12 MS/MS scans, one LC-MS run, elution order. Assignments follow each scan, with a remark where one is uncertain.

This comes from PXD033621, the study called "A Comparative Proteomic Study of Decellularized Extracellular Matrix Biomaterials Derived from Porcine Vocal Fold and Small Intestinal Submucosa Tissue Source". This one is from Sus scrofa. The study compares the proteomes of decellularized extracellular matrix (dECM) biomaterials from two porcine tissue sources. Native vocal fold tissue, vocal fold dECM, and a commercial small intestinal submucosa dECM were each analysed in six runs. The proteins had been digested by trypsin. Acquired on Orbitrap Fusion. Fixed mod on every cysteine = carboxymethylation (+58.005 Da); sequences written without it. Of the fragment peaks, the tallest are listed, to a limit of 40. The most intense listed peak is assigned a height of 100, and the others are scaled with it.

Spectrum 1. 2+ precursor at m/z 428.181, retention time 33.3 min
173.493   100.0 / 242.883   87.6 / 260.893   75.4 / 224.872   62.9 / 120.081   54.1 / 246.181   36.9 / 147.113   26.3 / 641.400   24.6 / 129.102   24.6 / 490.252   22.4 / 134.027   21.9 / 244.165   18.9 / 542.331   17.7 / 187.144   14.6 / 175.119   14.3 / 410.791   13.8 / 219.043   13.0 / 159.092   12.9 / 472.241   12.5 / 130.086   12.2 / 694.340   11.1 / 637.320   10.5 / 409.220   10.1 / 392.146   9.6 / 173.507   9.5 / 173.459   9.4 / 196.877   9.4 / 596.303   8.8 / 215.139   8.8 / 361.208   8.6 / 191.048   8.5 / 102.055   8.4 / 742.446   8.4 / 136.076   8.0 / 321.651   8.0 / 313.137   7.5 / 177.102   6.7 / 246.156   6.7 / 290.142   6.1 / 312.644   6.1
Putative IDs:
  CGFEDVK (99%)
Molecular formula: C36H54N8O14S
What each peak is: 147.113 = y1 | 246.181 = y2 | 361.208 = y3 | 490.252 = y4 | 637.320 = y5 | 694.340 = y6 | 219.043 = b2 | 129.102 = y1-18 | 130.086 = y1-17 | 472.241 = y4-18 | 134.027 = a1 | 191.048 = a2 | 392.146 = internal-FED | 102.055 = immonium E | 120.081 = immonium F

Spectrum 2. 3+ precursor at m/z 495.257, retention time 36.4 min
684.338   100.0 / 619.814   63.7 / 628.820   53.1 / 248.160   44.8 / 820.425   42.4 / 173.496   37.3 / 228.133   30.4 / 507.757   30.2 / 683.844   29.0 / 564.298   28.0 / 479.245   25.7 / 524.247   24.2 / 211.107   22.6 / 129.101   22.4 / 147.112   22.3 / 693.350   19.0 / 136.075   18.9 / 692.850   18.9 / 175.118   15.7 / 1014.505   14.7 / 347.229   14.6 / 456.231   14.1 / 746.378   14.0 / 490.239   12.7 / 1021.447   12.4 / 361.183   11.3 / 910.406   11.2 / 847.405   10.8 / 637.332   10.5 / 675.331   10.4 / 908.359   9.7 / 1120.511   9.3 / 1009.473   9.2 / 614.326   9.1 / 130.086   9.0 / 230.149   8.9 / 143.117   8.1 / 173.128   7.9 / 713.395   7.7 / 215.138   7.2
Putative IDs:
  VQELGHGCAALVTK (99%)
Molecular formula: C63H106N18O21S
What each peak is: 147.112 = y1 | 248.160 = y2 | 347.229 = y3 | 820.425 = y8 | 479.245 = y9^2 | 1014.505 = y10 | 507.757 = y10^2 | 564.298 = y11^2 | 628.820 = y12^2 | 692.850 = y13^2 | 228.133 = b2 | 361.183 = b7^2 | 129.101 = y1-18 | 130.086 = y1-17 | 230.149 = y2-18 | 746.378 = y7-17 | 619.814 = y12-18^2 | 683.844 = y13-18^2 | 684.338 = y13-17^2 | 211.107 = b2-17 | 1120.511 = b11-17 | 693.350 = y13^2 iso1

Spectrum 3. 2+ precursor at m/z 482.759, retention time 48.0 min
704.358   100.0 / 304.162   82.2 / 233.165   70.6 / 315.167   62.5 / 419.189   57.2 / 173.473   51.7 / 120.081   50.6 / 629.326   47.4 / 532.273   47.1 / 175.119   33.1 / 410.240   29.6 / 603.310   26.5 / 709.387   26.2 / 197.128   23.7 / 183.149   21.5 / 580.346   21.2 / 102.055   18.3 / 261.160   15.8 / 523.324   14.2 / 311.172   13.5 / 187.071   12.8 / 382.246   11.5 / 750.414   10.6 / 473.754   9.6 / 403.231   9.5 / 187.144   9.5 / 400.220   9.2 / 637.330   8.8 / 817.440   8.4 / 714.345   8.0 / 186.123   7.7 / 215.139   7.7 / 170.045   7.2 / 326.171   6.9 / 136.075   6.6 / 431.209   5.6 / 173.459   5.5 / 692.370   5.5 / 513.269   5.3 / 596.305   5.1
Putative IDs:
  FLTAEIDR (99%)
Molecular formula: C43H69N11O14
What each peak is: 175.119 = y1 | 403.231 = y3 | 532.273 = y4 | 603.310 = y5 | 704.358 = y6 | 817.440 = y7 | 261.160 = b2 | 400.220 = y7-18^2 | 233.165 = a2 | 473.754 = prec-18^2 | 102.055 = immonium E | 120.081 = immonium F

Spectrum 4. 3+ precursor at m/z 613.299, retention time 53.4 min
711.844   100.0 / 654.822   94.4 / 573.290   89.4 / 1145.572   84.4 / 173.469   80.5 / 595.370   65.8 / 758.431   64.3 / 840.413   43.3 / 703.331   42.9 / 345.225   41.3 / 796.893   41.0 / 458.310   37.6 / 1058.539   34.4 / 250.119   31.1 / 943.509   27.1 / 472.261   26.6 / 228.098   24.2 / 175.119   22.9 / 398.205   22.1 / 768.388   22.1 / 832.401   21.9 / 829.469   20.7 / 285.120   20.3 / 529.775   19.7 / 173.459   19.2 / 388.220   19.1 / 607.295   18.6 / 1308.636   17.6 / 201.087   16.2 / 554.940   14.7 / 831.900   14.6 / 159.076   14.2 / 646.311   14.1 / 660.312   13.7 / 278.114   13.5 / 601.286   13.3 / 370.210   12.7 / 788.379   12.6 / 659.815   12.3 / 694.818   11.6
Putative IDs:
  GTSGLNYSDNAYHLAVR (99%)
Molecular formula: C79H120N24O27
What each peak is: 175.119 = y1 | 345.225 = y3 | 458.310 = y4 | 595.370 = y5 | 758.431 = y6 | 829.469 = y7 | 943.509 = y8 | 472.261 = y8^2 | 1058.539 = y9 | 529.775 = y9^2 | 1145.572 = y10 | 573.290 = y10^2 | 1308.636 = y11 | 654.822 = y11^2 | 711.844 = y12^2 | 768.388 = y13^2 | 796.893 = y14^2 | 840.413 = y15^2 | 159.076 = b2 | 646.311 = y11-17^2 | 703.331 = y12-17^2 | 788.379 = y14-17^2 | 831.900 = y15-17^2 | 228.098 = b3-18 | 285.120 = b4-18 | 398.205 = b5-18 | 607.295 = prec-18^3 | 250.119 = internal-NY-28 | 278.114 = internal-NY | 832.401 = y15-17^2 iso1

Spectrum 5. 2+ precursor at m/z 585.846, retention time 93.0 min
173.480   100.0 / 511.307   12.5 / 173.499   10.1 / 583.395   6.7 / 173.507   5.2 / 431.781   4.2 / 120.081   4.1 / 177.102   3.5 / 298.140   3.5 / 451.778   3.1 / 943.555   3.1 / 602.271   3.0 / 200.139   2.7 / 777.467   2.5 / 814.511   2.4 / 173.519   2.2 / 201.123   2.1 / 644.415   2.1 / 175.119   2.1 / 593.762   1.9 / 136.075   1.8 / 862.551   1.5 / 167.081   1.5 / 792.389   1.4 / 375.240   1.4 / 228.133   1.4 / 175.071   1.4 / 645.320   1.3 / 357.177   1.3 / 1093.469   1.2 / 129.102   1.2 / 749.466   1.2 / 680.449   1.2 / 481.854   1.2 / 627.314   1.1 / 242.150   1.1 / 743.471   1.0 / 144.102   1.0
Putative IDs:
  NLEAVVTGLVR (90%)
Molecular formula: C51H91N15O16
What each peak is: 175.119 = y1 | 644.415 = y6 | 743.471 = y7 | 814.511 = y8 | 943.555 = y9 | 228.133 = b2 | 357.177 = b3 | 200.139 = a2

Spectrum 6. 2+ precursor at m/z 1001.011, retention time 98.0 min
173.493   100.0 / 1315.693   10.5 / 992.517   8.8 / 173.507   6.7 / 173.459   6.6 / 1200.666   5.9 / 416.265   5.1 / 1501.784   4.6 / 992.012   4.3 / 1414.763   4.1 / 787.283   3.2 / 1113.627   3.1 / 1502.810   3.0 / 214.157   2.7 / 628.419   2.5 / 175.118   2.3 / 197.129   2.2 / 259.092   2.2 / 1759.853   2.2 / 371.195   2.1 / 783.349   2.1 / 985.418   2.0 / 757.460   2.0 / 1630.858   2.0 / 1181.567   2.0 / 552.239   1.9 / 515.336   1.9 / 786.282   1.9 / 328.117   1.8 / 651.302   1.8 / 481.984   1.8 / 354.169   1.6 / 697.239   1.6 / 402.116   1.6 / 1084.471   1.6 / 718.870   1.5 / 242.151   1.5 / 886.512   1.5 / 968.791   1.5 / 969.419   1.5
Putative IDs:
  QLEESVDSLNEELVQLR (99%)
Molecular formula: C84H141N23O33
What each peak is: 175.118 = y1 | 416.265 = y3 | 515.336 = y4 | 628.419 = y5 | 757.460 = y6 | 886.512 = y7 | 1113.627 = y9 | 1200.666 = y10 | 1315.693 = y11 | 1414.763 = y12 | 1501.784 = y13 | 1630.858 = y14 | 242.151 = b2 | 371.195 = b3 | 354.169 = b3-17 | 783.349 = b7-18 | 214.157 = a2 | 992.012 = prec-18^2 | 992.517 = prec-17^2

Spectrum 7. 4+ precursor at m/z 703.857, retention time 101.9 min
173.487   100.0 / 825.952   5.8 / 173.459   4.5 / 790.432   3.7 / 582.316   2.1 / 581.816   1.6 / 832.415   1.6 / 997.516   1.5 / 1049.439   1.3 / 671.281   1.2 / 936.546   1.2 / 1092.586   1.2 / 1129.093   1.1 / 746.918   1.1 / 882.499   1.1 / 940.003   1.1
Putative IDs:
  ETDLVNFDDIASSENLLHLTANRPK (90%)
Molecular formula: C121H194N34O43
What each peak is: 936.546 = y8 | 746.918 = y13^2 | 790.432 = y14^2 | 825.952 = y15^2 | 882.499 = y16^2 | 940.003 = y17^2 | 997.516 = y18^2 | 1049.439 = b9

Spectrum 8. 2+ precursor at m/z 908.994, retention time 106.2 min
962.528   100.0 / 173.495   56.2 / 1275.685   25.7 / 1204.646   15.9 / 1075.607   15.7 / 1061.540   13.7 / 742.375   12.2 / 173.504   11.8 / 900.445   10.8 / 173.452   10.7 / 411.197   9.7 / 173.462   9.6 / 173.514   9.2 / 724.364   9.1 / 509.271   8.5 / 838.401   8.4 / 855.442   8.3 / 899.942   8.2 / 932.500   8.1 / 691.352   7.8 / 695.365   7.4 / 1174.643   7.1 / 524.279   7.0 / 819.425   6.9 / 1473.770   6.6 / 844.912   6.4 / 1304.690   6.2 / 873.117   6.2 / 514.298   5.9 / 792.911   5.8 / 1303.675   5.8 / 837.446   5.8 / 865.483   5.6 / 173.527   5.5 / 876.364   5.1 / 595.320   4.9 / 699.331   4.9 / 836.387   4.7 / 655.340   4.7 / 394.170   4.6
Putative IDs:
  SLGGGGLAEIPGLSVNFTK (90%)
Molecular formula: C81H133N21O26
What each peak is: 509.271 = y4 | 695.365 = y6 | 865.483 = y8 | 962.528 = y9 | 1075.607 = y10 | 1204.646 = y11 | 1275.685 = y12 | 742.375 = b9 | 855.442 = b10 | 411.197 = b6-18 | 524.279 = b7-18 | 595.320 = b8-18 | 724.364 = b9-18 | 837.446 = b10-18

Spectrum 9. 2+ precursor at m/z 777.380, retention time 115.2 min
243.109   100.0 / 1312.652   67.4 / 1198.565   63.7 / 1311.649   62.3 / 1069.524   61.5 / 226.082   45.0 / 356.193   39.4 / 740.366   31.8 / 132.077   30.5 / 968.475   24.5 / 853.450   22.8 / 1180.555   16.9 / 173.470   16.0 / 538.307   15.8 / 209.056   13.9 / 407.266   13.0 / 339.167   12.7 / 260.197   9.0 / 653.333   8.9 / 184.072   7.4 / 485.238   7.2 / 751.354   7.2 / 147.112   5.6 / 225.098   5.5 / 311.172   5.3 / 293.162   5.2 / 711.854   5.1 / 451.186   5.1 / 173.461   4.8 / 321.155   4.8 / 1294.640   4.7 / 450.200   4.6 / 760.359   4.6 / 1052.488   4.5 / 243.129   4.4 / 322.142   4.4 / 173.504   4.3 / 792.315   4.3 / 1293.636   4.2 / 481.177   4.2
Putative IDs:
  NQLETDISDMFLK (99%)
Molecular formula: C67H108N16O24S
What each peak is: 147.112 = y1 | 260.197 = y2 | 407.266 = y3 | 538.307 = y4 | 653.333 = y5 | 740.366 = y6 | 853.450 = y7 | 968.475 = y8 | 1069.524 = y9 | 1198.565 = y10 | 1311.649 = y11 | 243.109 = b2 | 356.193 = b3 | 485.238 = b4 | 1052.488 = y9-17 | 1180.555 = y10-18 | 1293.636 = y11-18 | 225.098 = b2-18 | 226.082 = b2-17 | 339.167 = b3-17 | 481.177 = internal-SDMF | 1294.640 = y11-18 iso1 | 1312.652 = y11 iso1

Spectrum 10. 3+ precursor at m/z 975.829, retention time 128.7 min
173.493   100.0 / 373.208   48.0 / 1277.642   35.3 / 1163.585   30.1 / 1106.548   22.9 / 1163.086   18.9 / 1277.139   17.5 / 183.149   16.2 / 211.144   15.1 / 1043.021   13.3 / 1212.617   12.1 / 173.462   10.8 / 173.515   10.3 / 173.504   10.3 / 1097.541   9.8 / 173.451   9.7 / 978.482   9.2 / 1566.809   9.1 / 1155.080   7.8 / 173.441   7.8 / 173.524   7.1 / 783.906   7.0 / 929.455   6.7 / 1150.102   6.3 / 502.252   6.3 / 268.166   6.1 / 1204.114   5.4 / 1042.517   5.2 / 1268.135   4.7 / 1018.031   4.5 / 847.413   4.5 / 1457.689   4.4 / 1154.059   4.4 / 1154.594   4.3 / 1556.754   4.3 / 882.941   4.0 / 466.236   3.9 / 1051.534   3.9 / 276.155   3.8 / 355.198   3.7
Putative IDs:
  ETFAATASQLHSNVVHYVQQIVEPLGS (90%)
Molecular formula: C130H201N35O42
What each peak is: 276.155 = y3 | 373.208 = y4 | 502.252 = y5 | 1457.689 = b14 | 1556.754 = b15 | 847.413 = b16^2 | 978.482 = b18^2 | 1042.517 = b19^2 | 1106.548 = b20^2 | 1163.086 = b21^2 | 1212.617 = b22^2 | 1277.139 = b23^2 | 355.198 = y4-18 | 1097.541 = b20-18^2 | 1204.114 = b22-17^2 | 1268.135 = b23-18^2 | 268.166 = internal-PLG | 1163.585 = b21^2 iso1 | 1277.642 = b23^2 iso1

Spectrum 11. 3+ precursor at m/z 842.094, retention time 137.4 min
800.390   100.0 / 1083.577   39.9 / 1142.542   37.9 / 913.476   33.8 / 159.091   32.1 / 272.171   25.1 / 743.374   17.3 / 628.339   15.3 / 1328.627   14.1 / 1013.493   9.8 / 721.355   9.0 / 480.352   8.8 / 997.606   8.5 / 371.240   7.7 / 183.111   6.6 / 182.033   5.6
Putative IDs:
  LGGDSAQLEAAEWLGLLGDEQVPR (90%)
Molecular formula: C110H174N30O38
What each peak is: 272.171 = y2 | 371.240 = y3 | 628.339 = y5 | 743.374 = y6 | 800.390 = y7 | 913.476 = y8 | 1083.577 = y10 | 1013.493 = b11 | 1142.542 = b12 | 1328.627 = b13 | 159.091 = immonium W

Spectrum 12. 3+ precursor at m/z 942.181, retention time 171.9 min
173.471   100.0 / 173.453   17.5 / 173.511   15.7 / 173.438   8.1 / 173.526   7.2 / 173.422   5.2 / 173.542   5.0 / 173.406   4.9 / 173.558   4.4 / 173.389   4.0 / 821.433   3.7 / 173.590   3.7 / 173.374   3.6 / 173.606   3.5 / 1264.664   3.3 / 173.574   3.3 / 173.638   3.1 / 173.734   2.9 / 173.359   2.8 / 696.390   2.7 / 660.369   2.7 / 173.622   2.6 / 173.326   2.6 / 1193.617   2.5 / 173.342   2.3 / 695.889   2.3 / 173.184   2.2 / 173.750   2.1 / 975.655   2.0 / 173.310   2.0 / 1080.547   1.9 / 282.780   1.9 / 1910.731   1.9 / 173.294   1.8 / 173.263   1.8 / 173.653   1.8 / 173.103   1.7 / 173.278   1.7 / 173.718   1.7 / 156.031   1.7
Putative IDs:
  ALGGVGPVDLLVNNAAVALMQPFLDTTK (60%)
What each peak is: 821.433 = y7 | 1080.547 = y9 | 1193.617 = y10 | 1264.664 = y11